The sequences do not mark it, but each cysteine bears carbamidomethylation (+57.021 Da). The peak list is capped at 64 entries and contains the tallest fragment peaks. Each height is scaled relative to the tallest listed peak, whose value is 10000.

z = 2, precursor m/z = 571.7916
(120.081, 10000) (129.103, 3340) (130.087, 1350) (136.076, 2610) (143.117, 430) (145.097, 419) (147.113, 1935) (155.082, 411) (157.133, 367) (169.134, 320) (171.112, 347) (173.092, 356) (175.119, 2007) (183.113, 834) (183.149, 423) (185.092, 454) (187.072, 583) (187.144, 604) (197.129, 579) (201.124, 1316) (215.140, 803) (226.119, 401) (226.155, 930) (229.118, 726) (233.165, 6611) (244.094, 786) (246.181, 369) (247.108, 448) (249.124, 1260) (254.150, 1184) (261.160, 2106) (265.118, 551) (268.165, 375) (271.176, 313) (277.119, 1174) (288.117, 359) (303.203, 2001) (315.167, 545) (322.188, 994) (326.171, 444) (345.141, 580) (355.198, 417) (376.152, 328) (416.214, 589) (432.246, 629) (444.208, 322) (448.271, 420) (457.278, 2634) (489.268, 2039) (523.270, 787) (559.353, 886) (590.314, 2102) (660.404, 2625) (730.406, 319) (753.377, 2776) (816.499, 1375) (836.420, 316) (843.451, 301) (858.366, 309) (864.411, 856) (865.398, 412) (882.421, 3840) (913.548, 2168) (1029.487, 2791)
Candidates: {"IFEYTGEGVK": "99%"}
Mods: none
Elemental formula: C53H79N11O17
Calculated mass: 1141.5655 Da
Mass error: +2.7 ppm
Explained intensity: 64%
Backbone bonds with an ion: 9 of 9
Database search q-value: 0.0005
Precursor neutral mass: 1141.569 Da
Order not shown by the fragments: none
Interpreted peaks: 120.081 = immonium F | 129.103 = y1-H2O | 130.087 = y1-NH3 | 136.076 = immonium Y | 147.113 = y1 | 187.072 = int(GE) | 233.165 = a2 | 244.094 = int(GEG) | 246.181 = y2 | 247.108 = int(YT-H2O) | 249.124 = int(FE-CO) | 261.160 = b2 | 265.118 = int(YT) | 277.119 = int(FE) | 288.117 = int(TGE) | 303.203 = y3 | 345.141 = int(TGEG) | 432.246 = y4 | 489.268 = y5 | 590.314 = y6 | 753.377 = y7 | 864.411 = y8-H2O | 865.398 = y8-NH3 | 882.421 = y8 | 1029.487 = y9

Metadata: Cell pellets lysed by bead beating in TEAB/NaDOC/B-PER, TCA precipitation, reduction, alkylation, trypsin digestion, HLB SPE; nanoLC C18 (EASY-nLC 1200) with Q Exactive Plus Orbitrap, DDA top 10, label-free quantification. Sample details: organism: Clostridium kluyveri-dominated enrichment culture; material: cell pellet; medium: mineral medium. The peptides come from proteins digested with trypsin. Fragmentation type: HCD.